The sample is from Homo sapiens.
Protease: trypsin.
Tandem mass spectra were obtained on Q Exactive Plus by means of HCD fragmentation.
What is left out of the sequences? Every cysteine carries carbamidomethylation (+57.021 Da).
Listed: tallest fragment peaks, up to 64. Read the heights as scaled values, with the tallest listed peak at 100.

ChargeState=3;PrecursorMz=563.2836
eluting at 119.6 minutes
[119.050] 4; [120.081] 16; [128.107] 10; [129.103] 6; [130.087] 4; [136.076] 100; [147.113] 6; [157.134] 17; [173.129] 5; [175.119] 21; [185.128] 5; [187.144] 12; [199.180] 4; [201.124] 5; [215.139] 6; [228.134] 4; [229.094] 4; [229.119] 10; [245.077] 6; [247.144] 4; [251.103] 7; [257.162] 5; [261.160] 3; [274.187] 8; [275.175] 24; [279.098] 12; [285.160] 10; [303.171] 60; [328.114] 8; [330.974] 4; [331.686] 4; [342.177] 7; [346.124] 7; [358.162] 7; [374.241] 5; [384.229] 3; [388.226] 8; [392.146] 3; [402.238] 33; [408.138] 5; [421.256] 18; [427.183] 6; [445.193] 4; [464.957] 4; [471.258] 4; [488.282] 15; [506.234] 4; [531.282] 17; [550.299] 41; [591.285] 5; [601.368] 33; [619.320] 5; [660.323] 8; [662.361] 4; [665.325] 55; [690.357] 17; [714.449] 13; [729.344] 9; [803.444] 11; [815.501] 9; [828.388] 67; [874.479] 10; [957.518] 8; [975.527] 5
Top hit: [+42.0106]-IFVEESIYDEFVR
Confidence in the match: 85%
Elemental formula: C79H114N16O25 | Error: +8.8 ppm | Explained intensity: 70% | Cleavages seen: 10 of 12 | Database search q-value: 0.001 | Species: Homo sapiens | Measured neutral mass: 1686.829 Da | Order taken from the database: I1-F2, S6-I7
Labelled peaks: 175.119 is y1; 274.187 is y2; 421.256 is y3; 550.299 is y4; 665.325 is y5; 828.388 is y6; 303.171 is b2; 402.238 is b3; 531.282 is b4; 660.323 is b5; 257.162 is y2-NH3; 285.160 is b2-H2O; 384.229 is b3-H2O; 729.344 is b6-H2O; 128.107 is a1; 275.175 is a2; 374.241 is a3; 173.129 is internal-SI-CO; 201.124 is internal-SI; 229.119 is internal-VE; 245.077 is internal-DE; 247.144 is internal-FV; 251.103 is internal-YD-CO; 279.098 is internal-YD; 328.114 is internal-EES-H2O; 346.124 is internal-EES; 358.162 is internal-VEE; 392.146 is internal-DEF; 408.138 is internal-YDE; 445.193 is internal-VEES; 120.081 is F immonium; 136.076 is Y immonium